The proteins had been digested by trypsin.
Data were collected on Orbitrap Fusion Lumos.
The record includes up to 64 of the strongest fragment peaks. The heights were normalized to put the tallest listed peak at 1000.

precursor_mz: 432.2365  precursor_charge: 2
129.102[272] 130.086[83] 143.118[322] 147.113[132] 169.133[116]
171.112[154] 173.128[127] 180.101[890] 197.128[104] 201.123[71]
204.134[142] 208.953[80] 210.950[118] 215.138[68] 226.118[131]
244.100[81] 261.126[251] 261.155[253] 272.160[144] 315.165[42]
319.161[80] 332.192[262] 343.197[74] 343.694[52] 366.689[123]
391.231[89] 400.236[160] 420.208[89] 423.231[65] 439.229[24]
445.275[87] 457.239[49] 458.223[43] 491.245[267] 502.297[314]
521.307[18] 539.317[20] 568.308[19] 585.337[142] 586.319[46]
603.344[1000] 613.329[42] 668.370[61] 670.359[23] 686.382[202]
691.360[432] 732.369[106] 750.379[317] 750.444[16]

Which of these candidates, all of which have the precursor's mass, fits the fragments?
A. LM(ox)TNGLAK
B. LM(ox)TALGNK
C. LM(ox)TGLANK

C.

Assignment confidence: confident
Fragment annotation: 603.34 = y6, 143.12 = internal-GL-CO, 750.38 = y7, 502.30 = y5, 129.10 = y1-H2O, 332.19 = y3, 261.16 = y2, 261.13 = b2, 686.38 = y7-CH4SO, 400.24 = prec-CH4SO++, 171.11 = internal-GL, 272.16 = internal-TGL, 585.34 = y6-H2O, 147.11 = y1, 366.69 = y7-H2O++, 732.37 = y7-H2O, 197.13 = b2-CH4SO, 445.28 = y4, 130.09 = y1-NH3, 343.20 = internal-TGLA, 423.23 = prec-H2O++, 586.32 = y6-NH3, 315.17 = y3-NH3, 539.32 = b6-CH4SO